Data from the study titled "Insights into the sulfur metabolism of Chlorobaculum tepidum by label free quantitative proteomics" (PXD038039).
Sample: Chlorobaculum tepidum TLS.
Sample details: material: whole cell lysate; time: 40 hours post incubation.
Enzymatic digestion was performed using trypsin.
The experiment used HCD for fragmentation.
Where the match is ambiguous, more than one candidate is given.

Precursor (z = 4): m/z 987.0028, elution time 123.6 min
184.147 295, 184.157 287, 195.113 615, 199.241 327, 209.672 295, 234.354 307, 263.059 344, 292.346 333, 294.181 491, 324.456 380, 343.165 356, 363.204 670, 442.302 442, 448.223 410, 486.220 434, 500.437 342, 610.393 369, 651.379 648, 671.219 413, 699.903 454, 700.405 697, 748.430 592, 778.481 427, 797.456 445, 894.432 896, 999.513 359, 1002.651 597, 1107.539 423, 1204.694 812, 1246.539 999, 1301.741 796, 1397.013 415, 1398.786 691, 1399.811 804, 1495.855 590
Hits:
#1 [Acetyl]-MSGTAWANGTEVPPPAPSTYTPPPPPPPVETPAPAPVVK, toss-up
Annotation:
ion	m/z
int. VPP	294.181
int. PPPA	363.204
y4	442.302
y6	610.393
y13++	651.379
y14++	699.903
y14++ iso1	700.405
y15++	748.430
y8	778.481
y12	1204.694
y13	1301.741
y15	1495.855